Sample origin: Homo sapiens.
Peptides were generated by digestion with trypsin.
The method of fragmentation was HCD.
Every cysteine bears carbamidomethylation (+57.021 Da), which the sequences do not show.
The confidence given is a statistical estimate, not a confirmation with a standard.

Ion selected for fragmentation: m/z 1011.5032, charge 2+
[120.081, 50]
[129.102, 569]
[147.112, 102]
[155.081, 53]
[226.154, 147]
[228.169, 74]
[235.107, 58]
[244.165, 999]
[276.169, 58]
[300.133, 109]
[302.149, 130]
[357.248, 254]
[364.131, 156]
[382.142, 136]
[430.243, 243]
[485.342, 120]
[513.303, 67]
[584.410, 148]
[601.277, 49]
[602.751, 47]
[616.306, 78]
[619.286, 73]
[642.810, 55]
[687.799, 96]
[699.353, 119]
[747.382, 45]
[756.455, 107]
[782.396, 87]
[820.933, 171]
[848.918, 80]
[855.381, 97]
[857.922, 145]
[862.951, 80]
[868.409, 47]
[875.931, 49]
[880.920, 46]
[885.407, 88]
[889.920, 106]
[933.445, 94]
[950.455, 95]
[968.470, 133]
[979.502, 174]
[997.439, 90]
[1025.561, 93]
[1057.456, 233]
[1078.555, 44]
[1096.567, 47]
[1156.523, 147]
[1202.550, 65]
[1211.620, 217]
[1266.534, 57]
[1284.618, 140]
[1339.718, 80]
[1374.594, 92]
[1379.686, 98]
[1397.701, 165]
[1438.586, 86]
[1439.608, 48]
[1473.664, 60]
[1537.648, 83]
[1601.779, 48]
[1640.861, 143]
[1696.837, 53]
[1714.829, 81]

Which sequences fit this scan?
FSM(+15.99)PGFKGEGPDGDVKLPK
Match probability: 0.99

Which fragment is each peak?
[(120.081, "imm. F"), (129.102, "y1-H2O"), (147.112, "y1"), (155.081, "int. PG"), (226.154, "y2-H2O"), (228.169, "int. VK"), (235.107, "b2"), (244.165, "y2"), (276.169, "int. FK"), (302.149, "int. PGF"), (357.248, "y3"), (364.131, "b3-H2O"), (382.142, "b3"), (430.243, "int. PGFK"), (485.342, "y4"), (584.410, "y5"), (616.306, "int. PGFKGE"), (619.286, "b6-CH4SO"), (747.382, "b7-CH4SO"), (756.455, "y7"), (820.933, "y16(2+)"), (880.920, "b17-H2O(2+)"), (889.920, "b17(2+)"), (933.445, "b9-CH4SO"), (979.502, "precursor-CH4SO(2+)"), (997.439, "b9"), (1025.561, "y10"), (1211.620, "y12"), (1266.534, "b12"), (1339.718, "y13"), (1374.594, "b14-CH4SO"), (1438.586, "b14"), (1473.664, "b15-CH4SO"), (1537.648, "b15"), (1640.861, "y16"), (1714.829, "b17-CH4SO")]

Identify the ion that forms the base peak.
At m/z 244.165 the ion is y2, which denotes the last 2 residues (PK), charge 1+.

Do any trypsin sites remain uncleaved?
2 altogether: after K7 and K16.

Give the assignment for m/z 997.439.
m/z 997.439 is labelled b9, which refers to the first 9 residues (FSMPGFKGE), charge 1+.